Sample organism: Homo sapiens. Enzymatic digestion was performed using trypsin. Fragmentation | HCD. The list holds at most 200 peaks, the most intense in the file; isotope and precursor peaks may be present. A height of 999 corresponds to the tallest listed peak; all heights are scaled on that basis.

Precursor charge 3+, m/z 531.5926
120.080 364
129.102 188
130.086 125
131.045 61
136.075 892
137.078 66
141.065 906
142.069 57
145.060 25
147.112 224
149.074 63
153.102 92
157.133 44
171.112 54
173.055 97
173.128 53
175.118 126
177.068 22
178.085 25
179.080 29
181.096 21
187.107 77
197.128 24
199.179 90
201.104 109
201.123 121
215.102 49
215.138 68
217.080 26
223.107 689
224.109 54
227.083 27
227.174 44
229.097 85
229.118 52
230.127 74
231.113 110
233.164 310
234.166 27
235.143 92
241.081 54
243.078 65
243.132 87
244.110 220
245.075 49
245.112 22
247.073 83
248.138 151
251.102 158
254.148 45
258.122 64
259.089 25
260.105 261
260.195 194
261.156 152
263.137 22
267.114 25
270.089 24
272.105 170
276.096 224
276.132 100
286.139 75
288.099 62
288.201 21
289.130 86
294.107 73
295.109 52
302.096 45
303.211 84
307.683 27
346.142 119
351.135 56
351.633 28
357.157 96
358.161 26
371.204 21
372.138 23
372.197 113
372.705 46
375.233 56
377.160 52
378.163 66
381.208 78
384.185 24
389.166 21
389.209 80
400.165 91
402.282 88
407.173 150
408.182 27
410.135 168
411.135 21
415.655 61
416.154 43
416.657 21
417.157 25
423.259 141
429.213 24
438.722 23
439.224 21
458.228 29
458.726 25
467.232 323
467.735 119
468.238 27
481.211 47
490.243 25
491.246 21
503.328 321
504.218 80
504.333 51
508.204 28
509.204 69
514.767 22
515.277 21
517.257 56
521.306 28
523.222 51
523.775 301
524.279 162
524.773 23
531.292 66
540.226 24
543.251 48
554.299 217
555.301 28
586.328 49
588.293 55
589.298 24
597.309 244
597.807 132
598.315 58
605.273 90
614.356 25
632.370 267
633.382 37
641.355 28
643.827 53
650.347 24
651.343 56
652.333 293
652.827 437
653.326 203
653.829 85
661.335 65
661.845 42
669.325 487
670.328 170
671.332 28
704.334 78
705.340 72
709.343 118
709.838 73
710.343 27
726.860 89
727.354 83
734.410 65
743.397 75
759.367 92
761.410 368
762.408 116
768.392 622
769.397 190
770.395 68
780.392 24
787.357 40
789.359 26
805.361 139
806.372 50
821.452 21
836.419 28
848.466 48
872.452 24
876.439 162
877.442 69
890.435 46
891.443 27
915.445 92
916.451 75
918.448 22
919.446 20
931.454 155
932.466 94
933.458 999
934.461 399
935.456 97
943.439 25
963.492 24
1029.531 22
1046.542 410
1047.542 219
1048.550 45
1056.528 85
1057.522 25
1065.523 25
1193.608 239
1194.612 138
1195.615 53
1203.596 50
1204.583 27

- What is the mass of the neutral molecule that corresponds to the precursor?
  Subtract 1.00728 from the m/z and multiply the result by 3: 1591.756 Da.

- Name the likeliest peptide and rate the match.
  [+43.0058]-PMQFLGDEETVRK 99%

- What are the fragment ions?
  y1 = 147.112, y2 = 303.211, y3 = 402.282, y4 = 503.328, y5 = 632.370, y6 = 761.410, y6++ = 381.208, y7 = 876.439, y7++ = 438.722, y8 = 933.458, y8++ = 467.232, y9 = 1046.542, y9++ = 523.775, y10 = 1193.608, y10++ = 597.309, y11++ = 661.335, y12++ = 726.860, b1 = 141.065, b2 = 272.105, b3 = 400.165, y1-H2O = 129.102, y1-NH3 = 130.086, y5-H2O = 614.356, y5-H2O++ = 307.683, y6-H2O = 743.397, y8-H2O = 915.445, y8-H2O++ = 458.228, y9-H2O++ = 514.767, y11-H2O++ = 652.333, y11-NH3++ = 652.827, a2 = 244.110, internal-GD-CO = 145.060, internal-LG = 171.112, internal-GD = 173.055, internal-TV-CO = 173.128, internal-TV = 201.123, internal-DE-CO = 217.080, internal-FL-CO = 233.164, internal-EE-H2O = 241.081, internal-DE = 245.075, internal-QF-CO = 248.138, internal-EE = 259.089, internal-MQ = 260.105, internal-FL = 261.156, internal-QF = 276.132, internal-LGD = 286.139, internal-GDE = 302.096, internal-MQF = 407.173, Imm-F = 120.080, b1 13C = 142.069, internal-FL-CO 13C = 234.166, a2 13C = 245.112, y7++ 13C = 439.224, y8-H2O++ 13C = 458.726, y8++ 13C = 467.735, y8++ 13C2 = 468.238, y4 13C = 504.333, y9++ 13C = 524.279, y10++ 13C = 597.807, y11-NH3++ 13C = 653.326, y11-NH3++ 13C2 = 653.829, y6 13C = 762.408, y7 13C = 877.442, y8-H2O 13C = 916.451, y8 13C = 934.461, y9 13C = 1047.542, y9 13C2 = 1048.550, y10 13C = 1194.612, y10 13C2 = 1195.615

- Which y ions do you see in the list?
  y1, y2, y3, y4, y5, y6, y7, y8, y9, y10, y11 and y12.

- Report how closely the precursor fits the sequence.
  The computed m/z is 531.5961; the error is therefore -6.6 ppm.

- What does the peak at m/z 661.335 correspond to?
  For m/z 661.335, the assignment is y11++: the last 11 residues (QFLGDEETVRK), charge 2+.

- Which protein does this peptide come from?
  Phosphoglycerate mutase 2 (PGAM2, P15259), residues 229 to 241; it is shared, with other genes numbering 1.